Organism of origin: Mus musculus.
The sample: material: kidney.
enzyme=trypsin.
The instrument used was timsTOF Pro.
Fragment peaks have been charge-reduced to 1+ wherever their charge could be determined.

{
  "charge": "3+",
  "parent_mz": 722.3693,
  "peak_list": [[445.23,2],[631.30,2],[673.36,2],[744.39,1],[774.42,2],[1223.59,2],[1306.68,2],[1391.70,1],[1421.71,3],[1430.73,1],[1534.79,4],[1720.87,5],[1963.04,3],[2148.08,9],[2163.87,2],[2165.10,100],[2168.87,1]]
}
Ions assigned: y6 (673.36) | y7 (774.42) | y12 (1306.68) | y13 (1421.71) | y14 (1534.79) | y15 (1720.87) | y16 (1963.04) | b9 (1223.59)
Interpretation: SDK(gg)WIDIHNPATNEVVGR - 0.40
Neutral mass: 2164.086 Da